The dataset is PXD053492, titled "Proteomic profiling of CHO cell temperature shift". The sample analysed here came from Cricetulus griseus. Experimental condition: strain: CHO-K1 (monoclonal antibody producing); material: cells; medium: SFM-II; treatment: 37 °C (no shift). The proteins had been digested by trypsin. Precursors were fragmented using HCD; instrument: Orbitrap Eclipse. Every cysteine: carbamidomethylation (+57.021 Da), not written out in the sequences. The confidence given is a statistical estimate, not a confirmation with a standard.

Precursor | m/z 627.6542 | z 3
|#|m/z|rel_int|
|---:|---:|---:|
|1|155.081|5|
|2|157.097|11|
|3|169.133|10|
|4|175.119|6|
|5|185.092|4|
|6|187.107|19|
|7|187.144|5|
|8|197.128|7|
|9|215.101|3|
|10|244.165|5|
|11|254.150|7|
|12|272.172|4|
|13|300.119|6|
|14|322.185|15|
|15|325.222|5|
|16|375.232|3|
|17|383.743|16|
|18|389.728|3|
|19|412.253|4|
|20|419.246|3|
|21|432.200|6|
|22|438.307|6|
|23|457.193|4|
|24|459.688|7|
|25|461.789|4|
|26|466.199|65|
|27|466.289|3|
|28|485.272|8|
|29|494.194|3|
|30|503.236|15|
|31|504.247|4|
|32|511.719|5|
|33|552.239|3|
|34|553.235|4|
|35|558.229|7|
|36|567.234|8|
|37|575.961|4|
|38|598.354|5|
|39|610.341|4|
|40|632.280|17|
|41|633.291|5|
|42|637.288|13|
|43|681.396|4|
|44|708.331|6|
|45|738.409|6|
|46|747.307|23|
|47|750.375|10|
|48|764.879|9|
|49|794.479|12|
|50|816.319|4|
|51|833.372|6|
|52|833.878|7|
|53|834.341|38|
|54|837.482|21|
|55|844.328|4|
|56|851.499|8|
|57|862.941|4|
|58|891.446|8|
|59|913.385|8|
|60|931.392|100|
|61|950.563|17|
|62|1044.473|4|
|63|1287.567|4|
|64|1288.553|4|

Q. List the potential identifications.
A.
- VGPVIKDQLPSDEACPR 99%

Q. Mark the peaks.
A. y1 175.119, y2 272.172, y3 432.200, y4 503.236, y5 632.280, y6 747.307, y7 834.341, y8 931.392, y8(2+) 466.199, y9 1044.473, y11 1287.567, y12(2+) 708.331, y13(2+) 764.879, y15(2+) 862.941, y16(2+) 891.446, b2 157.097, b3 254.150, b8 837.482, b8(2+) 419.246, b9 950.563, y7-18 816.319, y8-18 913.385, y8-18(2+) 457.193, GP internal 155.081, PV-28 internal 169.133, PS internal 185.092, PV internal 197.128, PSD internal 300.119, PVIK internal 438.307, IKDQ internal 485.272, PVIKDQ internal 681.396

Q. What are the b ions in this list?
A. b2, b3, b8 and b9.